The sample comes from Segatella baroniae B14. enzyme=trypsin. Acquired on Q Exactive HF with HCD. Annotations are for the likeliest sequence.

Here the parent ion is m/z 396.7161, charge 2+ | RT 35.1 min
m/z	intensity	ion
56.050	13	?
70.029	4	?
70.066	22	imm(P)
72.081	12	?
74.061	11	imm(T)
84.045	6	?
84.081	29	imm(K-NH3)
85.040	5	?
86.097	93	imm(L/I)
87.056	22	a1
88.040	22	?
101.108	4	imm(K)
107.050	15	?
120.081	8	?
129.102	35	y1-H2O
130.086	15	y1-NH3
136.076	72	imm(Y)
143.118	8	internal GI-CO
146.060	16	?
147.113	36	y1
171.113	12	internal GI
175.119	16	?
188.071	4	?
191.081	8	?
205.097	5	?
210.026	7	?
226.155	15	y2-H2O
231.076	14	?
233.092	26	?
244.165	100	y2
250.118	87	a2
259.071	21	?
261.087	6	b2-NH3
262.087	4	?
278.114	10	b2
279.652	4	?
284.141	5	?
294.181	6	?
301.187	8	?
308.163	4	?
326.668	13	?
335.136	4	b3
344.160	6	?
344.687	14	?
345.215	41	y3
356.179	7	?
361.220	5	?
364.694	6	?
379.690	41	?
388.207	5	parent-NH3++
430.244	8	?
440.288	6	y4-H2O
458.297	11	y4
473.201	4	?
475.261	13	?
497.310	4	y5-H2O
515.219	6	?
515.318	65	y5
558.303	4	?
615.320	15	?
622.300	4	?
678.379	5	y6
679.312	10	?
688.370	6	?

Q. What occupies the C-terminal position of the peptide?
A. Lysine (K)

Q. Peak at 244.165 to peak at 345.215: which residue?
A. Gap: 101.050 | Match: threonine (T) | Residue mass: 101.048

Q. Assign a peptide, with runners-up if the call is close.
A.
1. NYGITPK (confidence 99%)

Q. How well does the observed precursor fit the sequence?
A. The m/z should be 396.7162 in theory, so the error is -0.1 ppm.

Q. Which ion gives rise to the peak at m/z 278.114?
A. Assignment for m/z 278.114: b2, i.e. the first 2 residues (NY), charge 1+.